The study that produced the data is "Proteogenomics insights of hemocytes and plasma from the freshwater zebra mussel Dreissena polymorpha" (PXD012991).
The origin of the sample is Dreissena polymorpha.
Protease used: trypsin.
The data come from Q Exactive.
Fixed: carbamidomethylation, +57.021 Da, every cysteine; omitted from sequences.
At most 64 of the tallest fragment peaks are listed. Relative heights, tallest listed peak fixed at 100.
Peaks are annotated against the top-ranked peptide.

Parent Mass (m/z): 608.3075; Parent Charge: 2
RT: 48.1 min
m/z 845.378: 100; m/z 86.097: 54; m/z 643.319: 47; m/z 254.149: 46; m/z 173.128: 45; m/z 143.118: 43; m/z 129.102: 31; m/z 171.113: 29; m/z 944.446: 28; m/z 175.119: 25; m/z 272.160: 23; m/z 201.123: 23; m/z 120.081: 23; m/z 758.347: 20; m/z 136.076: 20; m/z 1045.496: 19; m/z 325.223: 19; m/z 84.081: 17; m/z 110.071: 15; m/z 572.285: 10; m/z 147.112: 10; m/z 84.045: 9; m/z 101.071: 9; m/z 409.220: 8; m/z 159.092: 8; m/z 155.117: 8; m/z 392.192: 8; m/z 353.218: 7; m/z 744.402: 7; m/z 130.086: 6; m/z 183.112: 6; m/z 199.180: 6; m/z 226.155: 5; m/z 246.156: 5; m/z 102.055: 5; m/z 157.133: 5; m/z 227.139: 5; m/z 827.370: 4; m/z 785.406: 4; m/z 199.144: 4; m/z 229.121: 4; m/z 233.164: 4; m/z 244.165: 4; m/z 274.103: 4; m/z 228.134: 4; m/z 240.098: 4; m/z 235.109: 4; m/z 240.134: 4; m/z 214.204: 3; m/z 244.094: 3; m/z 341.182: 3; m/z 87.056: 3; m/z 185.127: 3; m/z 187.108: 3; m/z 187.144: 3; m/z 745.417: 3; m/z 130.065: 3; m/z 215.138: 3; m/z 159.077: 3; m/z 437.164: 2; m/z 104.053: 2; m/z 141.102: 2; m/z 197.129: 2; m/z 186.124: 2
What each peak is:
175.119 → y1 +R
246.156 → y2 +A
409.220 → y3 +Y
572.285 → y4 +Y
643.319 → y5 +A
758.347 → y6 +D
845.378 → y7 +S
944.446 → y8 +V
1045.496 → y9 +T
171.113 → b2 +GL
272.160 → b3 +T
392.192 → y3-NH3
827.370 → y7-H2O
254.149 → b3-H2O
353.218 → b4-H2O
143.118 → a2
244.165 → a3
173.128 → TV-CO internal
183.112 → TV-H2O internal
187.108 → VS internal
187.144 → LT-CO internal
197.129 → LT-H2O internal
201.123 → TV internal
215.138 → LT internal
235.109 → AY internal
274.103 → SDA internal
437.164 → SDAY internal
86.097 → immonium L/I
136.076 → immonium Y
Best hit: GLTVSDAYYAR
How sure: 0.90
PTMs: none
Calculated monoisotopic mass: 1214.5932 Da
Error: +6.0 ppm
Matched intensity: 71%
Bond coverage: 9 of 10
Protein match: Myosin ID (DPMN_061933, A0A9D4HHM2)
Protein positions: 336-346
Species: Dreissena polymorpha
Neutral mass: 1214.600 Da
Order not fixed by the main ion series: G1-L2